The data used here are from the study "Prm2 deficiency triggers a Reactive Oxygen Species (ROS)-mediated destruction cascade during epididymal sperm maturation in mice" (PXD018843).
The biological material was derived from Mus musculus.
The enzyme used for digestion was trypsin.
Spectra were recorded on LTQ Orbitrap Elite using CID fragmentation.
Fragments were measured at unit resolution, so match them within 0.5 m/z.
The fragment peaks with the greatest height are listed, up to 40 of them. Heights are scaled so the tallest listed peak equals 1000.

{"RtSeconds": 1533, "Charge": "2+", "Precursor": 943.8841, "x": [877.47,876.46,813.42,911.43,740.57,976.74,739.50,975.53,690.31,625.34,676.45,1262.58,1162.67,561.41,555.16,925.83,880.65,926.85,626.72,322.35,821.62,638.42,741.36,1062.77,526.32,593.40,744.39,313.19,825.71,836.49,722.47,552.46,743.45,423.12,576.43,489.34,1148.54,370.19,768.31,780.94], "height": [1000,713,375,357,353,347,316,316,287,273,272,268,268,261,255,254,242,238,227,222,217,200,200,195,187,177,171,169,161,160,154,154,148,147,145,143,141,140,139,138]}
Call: SADSNSYWVHN(deam)SSEM(ox)R, likely
Observed mass: 1885.754 Da
Matched peaks: y7 (877.47), b8 (911.43), y6 (740.57), y8 (976.74), y5 (625.34), b11 (1262.58), y9 (1162.67), y2 (322.35), y6-18 (722.47)